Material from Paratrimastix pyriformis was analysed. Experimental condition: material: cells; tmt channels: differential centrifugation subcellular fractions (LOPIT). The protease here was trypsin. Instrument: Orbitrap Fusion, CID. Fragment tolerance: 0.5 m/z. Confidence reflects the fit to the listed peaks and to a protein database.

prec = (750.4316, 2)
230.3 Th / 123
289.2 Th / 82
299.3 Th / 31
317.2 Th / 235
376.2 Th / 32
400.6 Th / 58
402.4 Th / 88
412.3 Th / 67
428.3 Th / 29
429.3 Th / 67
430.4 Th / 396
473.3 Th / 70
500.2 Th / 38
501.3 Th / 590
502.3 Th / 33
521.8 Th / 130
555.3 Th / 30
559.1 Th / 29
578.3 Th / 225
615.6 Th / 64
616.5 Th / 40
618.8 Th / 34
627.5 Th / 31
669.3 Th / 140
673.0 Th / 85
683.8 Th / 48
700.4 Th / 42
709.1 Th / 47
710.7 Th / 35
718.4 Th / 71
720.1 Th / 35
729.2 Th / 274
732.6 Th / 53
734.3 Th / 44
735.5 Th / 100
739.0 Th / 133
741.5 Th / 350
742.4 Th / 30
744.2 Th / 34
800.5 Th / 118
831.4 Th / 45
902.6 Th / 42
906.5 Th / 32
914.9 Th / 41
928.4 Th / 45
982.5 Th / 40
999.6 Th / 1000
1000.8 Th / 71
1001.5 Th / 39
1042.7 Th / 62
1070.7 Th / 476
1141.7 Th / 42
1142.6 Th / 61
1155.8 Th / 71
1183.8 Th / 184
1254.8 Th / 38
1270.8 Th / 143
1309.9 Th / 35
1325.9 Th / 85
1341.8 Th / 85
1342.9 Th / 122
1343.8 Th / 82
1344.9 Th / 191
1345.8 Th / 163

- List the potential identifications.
  [TMT6plex]-SIAPAMQNLVAR
Reliability: 0.99

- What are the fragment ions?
  289.2 is a1, 317.2 is b1, 402.4 is a2, 412.3 is b2-H2O, 430.4 is b2, 473.3 is a3, 501.3 is b3, 502.3 is b3 isotope, 669.3 is b5, 700.4 is y6, 741.5 is precursor-H2O++, 800.5 is b6, 831.4 is y7, 902.6 is y8, 928.4 is b7, 982.5 is y9-NH3, 999.6 is y9, 1000.8 is y9 isotope, 1042.7 is b8, 1070.7 is y10, 1155.8 is b9, 1183.8 is y11, 1254.8 is b10, 1325.9 is b11

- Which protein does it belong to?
  ATP-dependent RNA helicase (PAPYR_10712, A0ABQ8U5D4), residues 386 to 397.

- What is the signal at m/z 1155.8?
  Ion: b9. m/z: 1155.8. Corresponds to the first 9 residues (SIAPAMQNL), charge 1+.

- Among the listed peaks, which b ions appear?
  b1, b2, b3, b5, b6, b7, b8, b9, b10 and b11.